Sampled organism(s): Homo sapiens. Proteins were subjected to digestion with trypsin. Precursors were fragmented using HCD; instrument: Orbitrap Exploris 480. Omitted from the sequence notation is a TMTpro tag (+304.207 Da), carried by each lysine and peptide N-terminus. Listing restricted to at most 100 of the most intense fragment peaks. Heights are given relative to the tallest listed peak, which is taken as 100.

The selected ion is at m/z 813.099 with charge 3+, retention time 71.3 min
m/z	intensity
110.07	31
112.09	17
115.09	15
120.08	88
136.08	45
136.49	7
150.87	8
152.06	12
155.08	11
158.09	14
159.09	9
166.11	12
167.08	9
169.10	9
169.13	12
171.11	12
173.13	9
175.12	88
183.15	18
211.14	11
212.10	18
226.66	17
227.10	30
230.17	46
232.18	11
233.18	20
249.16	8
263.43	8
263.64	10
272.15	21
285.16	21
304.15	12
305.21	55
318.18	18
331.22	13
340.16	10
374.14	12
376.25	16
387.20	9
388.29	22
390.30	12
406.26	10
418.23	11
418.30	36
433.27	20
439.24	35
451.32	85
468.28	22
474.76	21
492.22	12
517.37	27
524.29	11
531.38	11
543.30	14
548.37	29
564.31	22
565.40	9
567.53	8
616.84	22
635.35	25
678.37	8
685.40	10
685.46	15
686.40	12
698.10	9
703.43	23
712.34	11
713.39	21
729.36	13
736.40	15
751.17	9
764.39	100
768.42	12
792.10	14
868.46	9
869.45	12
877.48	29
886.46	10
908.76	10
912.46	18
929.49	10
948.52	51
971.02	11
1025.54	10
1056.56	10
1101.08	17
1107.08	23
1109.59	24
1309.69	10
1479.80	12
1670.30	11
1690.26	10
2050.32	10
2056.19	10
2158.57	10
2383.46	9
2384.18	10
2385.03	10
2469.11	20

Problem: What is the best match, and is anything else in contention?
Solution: QMAEIAVNAVLTVADM(+15.99)ERR
Posterior probability: 0.99

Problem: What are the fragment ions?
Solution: immonium R-17 at 112.09; y1-17 at 158.09; y2^2 at 166.11; y1 at 175.12; y4-64^2 at 272.15; internal AVN at 285.16; y4^2 at 304.15; intact tag at 305.21; y2 at 331.22; b1 at 433.27; y4-64 at 543.30; b2 at 564.31; b3 at 635.35; y6-64 at 729.36; a4 at 736.40; b4 at 764.39; b5 at 877.48; y8-64 at 929.49; b6 at 948.52

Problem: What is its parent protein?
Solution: T-complex protein 1 subunit epsilon (CCT5, P48643), residues 184 to 202.

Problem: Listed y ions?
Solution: y1, y2 and y4.